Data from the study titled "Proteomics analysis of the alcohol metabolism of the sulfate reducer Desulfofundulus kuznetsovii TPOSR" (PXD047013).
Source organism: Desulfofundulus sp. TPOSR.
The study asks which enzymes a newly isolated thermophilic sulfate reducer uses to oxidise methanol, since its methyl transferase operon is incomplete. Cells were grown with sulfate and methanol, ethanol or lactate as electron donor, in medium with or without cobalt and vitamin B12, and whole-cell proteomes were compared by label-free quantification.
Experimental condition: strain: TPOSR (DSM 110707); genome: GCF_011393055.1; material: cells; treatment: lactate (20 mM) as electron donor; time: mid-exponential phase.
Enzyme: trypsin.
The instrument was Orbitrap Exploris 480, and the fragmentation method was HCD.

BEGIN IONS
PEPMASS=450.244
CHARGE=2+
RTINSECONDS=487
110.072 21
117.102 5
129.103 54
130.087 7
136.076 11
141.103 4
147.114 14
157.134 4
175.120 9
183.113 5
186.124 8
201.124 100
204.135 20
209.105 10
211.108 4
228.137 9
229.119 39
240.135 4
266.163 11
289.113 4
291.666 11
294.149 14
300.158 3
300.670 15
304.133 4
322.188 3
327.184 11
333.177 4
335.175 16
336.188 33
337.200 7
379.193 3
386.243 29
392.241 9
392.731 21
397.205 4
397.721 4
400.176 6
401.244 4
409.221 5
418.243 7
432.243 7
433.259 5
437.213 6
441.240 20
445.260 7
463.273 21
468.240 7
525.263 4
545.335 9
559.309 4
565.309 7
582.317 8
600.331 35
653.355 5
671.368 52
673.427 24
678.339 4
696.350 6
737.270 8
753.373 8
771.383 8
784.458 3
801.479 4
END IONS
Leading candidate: DLAHKMGK (prob. 99%)
PTMs: none | Elemental formula: C38H66N12O11S | Bonds covered: 7 of 7 | Stretches of unproven order: none
Peak labels:
ion	m/z
immonium H	110.072
y1-H2O	129.103
y1-NH3	130.087
y1	147.114
y2-H2O	186.124
a2	201.124
y2	204.135
int AH	209.105
b2-H2O	211.108
b2	229.119
int HK	266.163
b3	300.158
y5^2+	300.670
int LAH	322.188
y3	335.175
y6^2+	336.188
int AHK	337.200
y7^2+	392.731
int HKM	397.205
a4	409.221
b4	437.213
precursor-H2O^2+	441.240
y4-H2O	445.260
y4	463.273
int AHKM	468.240
b5	565.309
y5	600.331
y6	671.368
b6-H2O	678.339
b6	696.350
b7	753.373
y7	784.458